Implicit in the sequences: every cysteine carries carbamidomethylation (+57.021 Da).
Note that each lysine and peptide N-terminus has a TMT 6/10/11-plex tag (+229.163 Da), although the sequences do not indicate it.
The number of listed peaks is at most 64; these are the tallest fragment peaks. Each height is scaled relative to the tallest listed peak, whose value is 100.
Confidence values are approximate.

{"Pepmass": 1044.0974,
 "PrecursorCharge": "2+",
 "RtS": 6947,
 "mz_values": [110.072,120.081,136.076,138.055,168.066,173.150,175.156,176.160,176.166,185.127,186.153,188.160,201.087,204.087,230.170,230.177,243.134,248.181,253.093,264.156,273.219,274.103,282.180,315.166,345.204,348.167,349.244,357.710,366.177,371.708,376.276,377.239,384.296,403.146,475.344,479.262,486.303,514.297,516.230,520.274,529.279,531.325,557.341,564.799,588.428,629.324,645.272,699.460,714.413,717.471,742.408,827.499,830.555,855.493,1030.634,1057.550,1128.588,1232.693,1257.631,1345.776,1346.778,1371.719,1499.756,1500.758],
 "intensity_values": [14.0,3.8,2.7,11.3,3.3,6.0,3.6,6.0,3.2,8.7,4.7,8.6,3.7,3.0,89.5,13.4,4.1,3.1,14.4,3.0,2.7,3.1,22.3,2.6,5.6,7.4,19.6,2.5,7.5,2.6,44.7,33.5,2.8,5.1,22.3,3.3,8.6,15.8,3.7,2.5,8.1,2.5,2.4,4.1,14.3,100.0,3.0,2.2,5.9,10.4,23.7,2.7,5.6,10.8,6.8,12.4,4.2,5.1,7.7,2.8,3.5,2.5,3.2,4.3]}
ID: FHDIISDAEIEIVK
Confidence: 99%
Modified residues: only the fixed ones
Molecular formula: C90[13C]8H157N19[15N]2O28
Monoisotopic mass: 2086.1716 Da
Precursor mass error: +4.1 ppm
Share of listed intensity explained: 79%
Bonds covered: 12 of 13
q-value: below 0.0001
From protein: Prolyl 4-hydroxylase subunit alpha-1 (P4HA1, P13674)
Residues: 340-353
Organism: Homo sapiens
Observed mass: 2086.180 Da
Peak identities:
629.324: b3
230.170: cleaved tag
376.276: y1
377.239: b1
742.408: b4
475.344: y2
349.244: a1
514.297: b2
253.093: internal HD
588.428: y3
110.072: immonium H
1057.550: b7
855.493: b5
717.471: y4
486.303: a2
529.279: b7^2
1257.631: b9
366.177: internal HDI
1030.634: y7
714.413: a4
830.555: y5
1232.693: y9
403.146: internal SDAE
1500.758: b11+i
1128.588: b8
243.134: internal EI
564.799: b8^2
120.081: immonium F
201.087: internal AE
1346.778: y10+i
479.262: internal HDII
1499.756: b11
274.103: internal SDA
1345.776: y10
827.499: a5
520.274: b7-18^2
699.460: y4-18

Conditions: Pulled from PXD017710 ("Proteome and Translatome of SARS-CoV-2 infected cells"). Sample: Homo sapiens. The sample: run type: fraction series; material: cells; fraction: 4. The enzyme used for digestion was trypsin. Note that the data were acquired on Q Exactive HF with HCD fragmentation.